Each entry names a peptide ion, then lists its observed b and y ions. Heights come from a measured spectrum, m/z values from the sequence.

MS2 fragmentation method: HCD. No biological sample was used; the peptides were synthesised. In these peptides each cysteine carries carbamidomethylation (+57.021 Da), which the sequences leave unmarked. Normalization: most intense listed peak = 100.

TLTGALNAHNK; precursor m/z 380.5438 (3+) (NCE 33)
131.081	46	y2^2
147.113	18	y1
199.611	2	y3^2
215.139	57	b2
235.130	2	y4^2
261.156	77	y2
292.151	7	y5^2
316.187	3	b3
348.693	21	y6^2
373.208	1	b4
384.212	15	y7^2
398.215	76	y3
412.722	24	y8^2
444.245	1	b5
463.246	9	y9^2
469.252	54	y4
583.295	100	y5
696.379	56	y6
767.416	23	y7
824.437	33	y8
925.485	3	y9

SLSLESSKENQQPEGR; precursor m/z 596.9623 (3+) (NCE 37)
175.119	16	y1
181.095	3	y3^2
201.123	67	b2
229.622	6	y4^2
232.140	29	y2
288.155	18	b3
361.183	6	y3
458.236	100	y4
543.270	11	y9^2
586.294	20	y5
586.786	11	y10^2
630.302	17	y11^2
694.824	13	y12^2
714.353	9	y6
751.366	4	y13^2
794.882	24	y14^2
828.396	35	y7
957.438	35	y8
1085.533	8	y9
1172.565	8	y10
1259.597	10	y11
1388.640	5	y12

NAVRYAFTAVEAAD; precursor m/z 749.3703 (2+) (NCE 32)
134.045	9	y1
186.087	6	b2
205.082	23	y2
276.119	6	y3
285.156	4	b3
405.162	4	y4
411.716	3	b7^2
441.257	4	b4
462.240	22	b8^2
497.759	31	b9^2
504.230	1	y5
547.293	15	b10^2
604.320	2	b5
611.814	8	b11^2
675.357	12	b6
822.426	16	b7
923.473	21	b8
994.510	100	b9
1093.579	38	b10
1222.621	24	b11
1293.659	7	b12

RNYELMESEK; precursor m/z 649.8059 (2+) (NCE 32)
147.113	100	y1
276.155	25	y2
363.187	63	y3
492.230	26	y4
563.257	35	b4
623.271	13	y5
676.341	72	b5
736.355	10	y6
807.382	62	b6
936.424	93	b7
1023.456	67	b8
1152.499	76	b9

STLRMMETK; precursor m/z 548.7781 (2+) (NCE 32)
147.113	59	y1
189.087	9	b2
248.160	97	y2
295.160	1	b5^2
302.171	1	b3
360.680	1	b6^2
377.203	5	y3
398.196	1	y6^2
425.202	2	b7^2
454.738	3	y7^2
458.272	11	b4
475.725	2	b8^2
505.262	5	y8^2
508.244	4	y4
589.313	8	b5
639.284	4	y5
720.353	21	b6
795.385	4	y6
849.396	100	b7
908.469	6	y7
950.443	21	b8
1009.517	1	y8